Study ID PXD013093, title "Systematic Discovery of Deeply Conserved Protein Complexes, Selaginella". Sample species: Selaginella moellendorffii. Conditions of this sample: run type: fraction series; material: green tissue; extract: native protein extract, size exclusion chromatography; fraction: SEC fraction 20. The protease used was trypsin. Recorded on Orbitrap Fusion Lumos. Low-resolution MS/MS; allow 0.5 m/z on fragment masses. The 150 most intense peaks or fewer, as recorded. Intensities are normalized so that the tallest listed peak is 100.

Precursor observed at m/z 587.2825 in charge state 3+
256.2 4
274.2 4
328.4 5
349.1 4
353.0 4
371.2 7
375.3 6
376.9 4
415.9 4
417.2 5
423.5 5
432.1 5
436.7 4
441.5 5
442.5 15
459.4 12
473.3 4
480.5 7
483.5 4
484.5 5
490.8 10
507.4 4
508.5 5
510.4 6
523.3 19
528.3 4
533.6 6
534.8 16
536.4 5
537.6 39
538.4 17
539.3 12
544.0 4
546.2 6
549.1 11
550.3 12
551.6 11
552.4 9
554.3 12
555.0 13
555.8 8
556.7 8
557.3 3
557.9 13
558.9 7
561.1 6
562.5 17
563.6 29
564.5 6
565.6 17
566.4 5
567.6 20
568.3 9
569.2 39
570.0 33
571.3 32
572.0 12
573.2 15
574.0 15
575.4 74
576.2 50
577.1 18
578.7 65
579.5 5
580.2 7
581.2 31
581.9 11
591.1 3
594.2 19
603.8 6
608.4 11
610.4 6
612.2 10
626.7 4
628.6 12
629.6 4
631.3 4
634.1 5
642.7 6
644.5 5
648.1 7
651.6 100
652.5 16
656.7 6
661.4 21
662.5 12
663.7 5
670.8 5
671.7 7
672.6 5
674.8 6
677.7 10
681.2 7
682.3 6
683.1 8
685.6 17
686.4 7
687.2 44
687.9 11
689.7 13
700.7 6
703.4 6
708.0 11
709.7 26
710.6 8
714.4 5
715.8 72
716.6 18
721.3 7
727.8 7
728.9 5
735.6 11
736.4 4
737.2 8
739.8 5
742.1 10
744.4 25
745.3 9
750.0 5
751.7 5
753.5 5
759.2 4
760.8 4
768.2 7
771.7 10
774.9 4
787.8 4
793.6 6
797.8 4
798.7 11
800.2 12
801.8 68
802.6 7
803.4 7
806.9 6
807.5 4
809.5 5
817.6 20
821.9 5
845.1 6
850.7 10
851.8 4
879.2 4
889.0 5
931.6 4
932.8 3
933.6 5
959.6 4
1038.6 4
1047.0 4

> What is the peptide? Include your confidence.
  ASDNADINNRPATASSR: 95%

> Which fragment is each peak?
349.1: y3+; 534.8: y15+++; 537.6: y10++; 581.2: precursor-H2O+++; 651.6: y12++; 687.2: b7+ or y13++; 801.8: y15++

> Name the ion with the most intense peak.
That peak, m/z 651.6, is y12++: the last 12 residues (DINNRPATASSR), charge 2+.